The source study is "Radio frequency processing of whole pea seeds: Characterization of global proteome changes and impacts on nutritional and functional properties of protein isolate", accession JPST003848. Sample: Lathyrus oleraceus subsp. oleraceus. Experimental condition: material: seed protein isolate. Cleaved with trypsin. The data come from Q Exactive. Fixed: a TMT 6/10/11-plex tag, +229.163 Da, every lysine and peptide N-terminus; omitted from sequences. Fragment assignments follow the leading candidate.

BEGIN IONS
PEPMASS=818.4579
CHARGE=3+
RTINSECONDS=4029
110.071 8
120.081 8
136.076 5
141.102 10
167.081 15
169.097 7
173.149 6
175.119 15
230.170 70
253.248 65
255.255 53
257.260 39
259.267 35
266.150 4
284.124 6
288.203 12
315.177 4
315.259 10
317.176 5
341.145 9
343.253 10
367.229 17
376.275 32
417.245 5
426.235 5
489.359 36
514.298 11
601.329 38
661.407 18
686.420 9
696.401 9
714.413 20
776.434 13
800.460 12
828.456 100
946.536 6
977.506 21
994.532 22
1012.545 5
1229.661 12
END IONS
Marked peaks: 376.275 y1 | 489.359 y2 | 661.407 y4 | 776.434 y5 | 946.536 y7 | 1229.661 y10 | 367.229 b1 | 514.298 b2 | 601.329 b3 | 714.413 b4 | 828.456 b5 | 1012.545 b7 | 696.401 b4-18 | 994.532 b7-18 | 686.420 a4 | 800.460 a5 | 141.102 int(PA-28) | 169.097 int(PA) | 284.124 int(PAD) | 341.145 int(PADG) | 110.071 immonium H | 120.081 immonium F | 230.170 intact tag
Peptide candidates:
1. HFSLNPSVIPADGLDGDIK [0.99]
Mods: only the fixed ones
Molecular formula: C105[13C]8H179N25[15N]2O33
Mass error: +6.2 ppm
Explained intensity: 61%